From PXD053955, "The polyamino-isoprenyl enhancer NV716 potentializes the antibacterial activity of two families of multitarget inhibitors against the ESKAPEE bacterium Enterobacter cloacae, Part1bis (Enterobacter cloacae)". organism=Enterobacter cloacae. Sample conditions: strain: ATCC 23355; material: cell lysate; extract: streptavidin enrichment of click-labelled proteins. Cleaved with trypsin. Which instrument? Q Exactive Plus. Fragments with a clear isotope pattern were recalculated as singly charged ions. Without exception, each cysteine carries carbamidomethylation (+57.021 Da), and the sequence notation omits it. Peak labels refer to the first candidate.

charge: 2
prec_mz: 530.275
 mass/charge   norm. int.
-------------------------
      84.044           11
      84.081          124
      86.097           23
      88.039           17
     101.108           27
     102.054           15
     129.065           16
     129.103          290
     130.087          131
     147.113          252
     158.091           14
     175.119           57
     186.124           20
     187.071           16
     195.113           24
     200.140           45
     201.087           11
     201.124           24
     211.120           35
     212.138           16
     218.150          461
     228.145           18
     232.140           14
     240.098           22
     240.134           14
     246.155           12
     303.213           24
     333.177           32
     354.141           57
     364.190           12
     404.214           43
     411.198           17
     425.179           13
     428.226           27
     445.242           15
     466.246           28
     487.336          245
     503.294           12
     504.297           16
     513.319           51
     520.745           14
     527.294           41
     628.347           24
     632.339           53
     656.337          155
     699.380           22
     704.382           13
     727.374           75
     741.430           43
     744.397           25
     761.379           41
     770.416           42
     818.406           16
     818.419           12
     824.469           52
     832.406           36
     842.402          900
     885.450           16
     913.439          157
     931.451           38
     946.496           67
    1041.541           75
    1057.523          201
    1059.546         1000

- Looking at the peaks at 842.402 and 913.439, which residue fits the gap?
  For a gap of 71.037, the match is alanine (A), with residue mass 71.037.

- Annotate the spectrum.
  1059.546: precursor+, 842.402: b8+, 218.150: y2+, 129.103: y1-H2O+, 147.113: y1+, 913.439: b9+, 656.337: b6+, 130.087: y1-NH3+, 84.081: imm K-NH3, 727.374: b7+, 200.140: y2-H2O+, 404.214: y4+, 527.294: b5+, 832.406: y8+, 211.120: b2-NH3+, 333.177: y3+, 101.108: imm K, 428.226: b4+, 628.347: a6+, 201.124: y2-NH3+, 699.380: a7+, 228.145: b2+, 88.039: imm D, 411.198: b4-NH3+, 187.071: AD internal, 102.054: imm E, 364.190: b7++, 201.087: AE internal, 84.044: imm E-H2O

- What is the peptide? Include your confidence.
  ARAEVEADAK, very high